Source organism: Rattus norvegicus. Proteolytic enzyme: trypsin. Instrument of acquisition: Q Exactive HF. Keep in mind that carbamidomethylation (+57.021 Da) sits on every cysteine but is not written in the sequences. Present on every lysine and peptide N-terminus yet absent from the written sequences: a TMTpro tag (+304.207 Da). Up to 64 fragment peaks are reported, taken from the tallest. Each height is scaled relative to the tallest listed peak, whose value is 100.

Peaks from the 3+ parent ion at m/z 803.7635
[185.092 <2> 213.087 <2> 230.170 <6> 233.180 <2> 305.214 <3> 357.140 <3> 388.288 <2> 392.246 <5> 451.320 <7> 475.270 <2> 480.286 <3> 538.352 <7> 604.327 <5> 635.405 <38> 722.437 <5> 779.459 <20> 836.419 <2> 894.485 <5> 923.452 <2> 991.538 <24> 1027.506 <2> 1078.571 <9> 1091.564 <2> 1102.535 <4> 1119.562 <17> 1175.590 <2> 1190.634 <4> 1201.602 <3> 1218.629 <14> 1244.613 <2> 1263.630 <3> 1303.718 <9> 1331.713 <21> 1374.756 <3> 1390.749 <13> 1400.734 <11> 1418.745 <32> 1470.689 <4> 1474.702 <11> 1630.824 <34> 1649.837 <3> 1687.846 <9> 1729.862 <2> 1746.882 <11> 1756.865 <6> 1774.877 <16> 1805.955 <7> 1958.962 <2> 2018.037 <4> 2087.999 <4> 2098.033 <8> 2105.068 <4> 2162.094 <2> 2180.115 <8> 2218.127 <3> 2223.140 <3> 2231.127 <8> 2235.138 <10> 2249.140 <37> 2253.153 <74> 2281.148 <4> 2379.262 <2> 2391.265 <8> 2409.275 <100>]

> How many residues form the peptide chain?
Number of residues: 17.

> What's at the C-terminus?
Lysine, symbol K.

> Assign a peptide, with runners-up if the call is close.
{"SPDRTEEVLSPDGSPSK": 0.99}

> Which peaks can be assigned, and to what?
m/z 185.092: internal-SP
m/z 213.087: internal-PD
m/z 305.214: intact tag
m/z 357.140: internal-SPDG
m/z 392.246: b1
m/z 451.320: y1
m/z 538.352: y2
m/z 604.327: b3
m/z 635.405: y3
m/z 722.437: y4
m/z 779.459: y5
m/z 894.485: y6
m/z 991.538: y7
m/z 1078.571: y8
m/z 1091.564: a7
m/z 1102.535: b7-17
m/z 1119.562: b7
m/z 1190.634: a8
m/z 1201.602: b8-17
m/z 1218.629: b8
m/z 1303.718: a9
m/z 1331.713: b9
m/z 1390.749: a10
m/z 1400.734: b10-18
m/z 1418.745: b10
m/z 1630.824: b12
m/z 1687.846: b13
m/z 1746.882: a14
m/z 1756.865: b14-18
m/z 1774.877: b14
m/z 1805.955: y14
m/z 1958.962: b16
m/z 2018.037: y16
m/z 2409.275: parent

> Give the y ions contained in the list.
y1, y2, y3, y4, y5, y6, y7, y8, y14 and y16.